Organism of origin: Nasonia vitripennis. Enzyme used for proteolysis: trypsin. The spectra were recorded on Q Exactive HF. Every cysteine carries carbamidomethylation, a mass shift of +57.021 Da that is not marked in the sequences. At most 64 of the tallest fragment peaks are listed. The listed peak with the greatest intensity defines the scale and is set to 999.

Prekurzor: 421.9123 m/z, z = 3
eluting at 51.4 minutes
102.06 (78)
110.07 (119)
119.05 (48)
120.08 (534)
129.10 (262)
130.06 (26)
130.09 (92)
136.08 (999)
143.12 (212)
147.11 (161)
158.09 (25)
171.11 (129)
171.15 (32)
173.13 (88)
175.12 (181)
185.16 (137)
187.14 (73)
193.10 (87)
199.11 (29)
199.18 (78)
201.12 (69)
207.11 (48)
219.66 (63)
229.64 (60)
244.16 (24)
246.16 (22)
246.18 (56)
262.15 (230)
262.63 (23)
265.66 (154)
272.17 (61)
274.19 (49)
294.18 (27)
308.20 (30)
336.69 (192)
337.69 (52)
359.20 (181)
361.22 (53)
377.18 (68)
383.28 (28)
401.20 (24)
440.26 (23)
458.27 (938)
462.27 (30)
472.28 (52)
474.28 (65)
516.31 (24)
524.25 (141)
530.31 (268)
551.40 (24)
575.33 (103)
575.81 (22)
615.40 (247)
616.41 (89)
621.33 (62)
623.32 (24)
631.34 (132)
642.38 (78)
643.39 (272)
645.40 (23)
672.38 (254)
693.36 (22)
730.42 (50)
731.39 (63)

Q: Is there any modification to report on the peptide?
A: Yes, the peptide has oxidation on M4.

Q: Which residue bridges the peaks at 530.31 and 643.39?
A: Measured gap 113.08 versus residue mass 113.08: a match to leucine or isoleucine (L/I).

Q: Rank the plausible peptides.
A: IRIM[Oxidation]LYPSRV
Reliability: 0.99

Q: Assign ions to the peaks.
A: y2 = 274.19; y3 = 361.22; y4 = 458.27; y4²⁺ = 229.64; y5 = 621.33; b3 = 383.28; b4 = 530.31; b4²⁺ = 265.66; b5 = 643.39; y4-H2O = 440.26; y6-NH3²⁺ = 359.20; a5 = 615.40; immonium Y = 136.08
Probable co-eluting peptide: KLTVAEVFDSR, 3+, precursor 422.23. Ions: y1 = 175.12; y2 = 262.15; y3 = 377.18; y4 = 524.25; y5 = 623.32; b6 = 642.38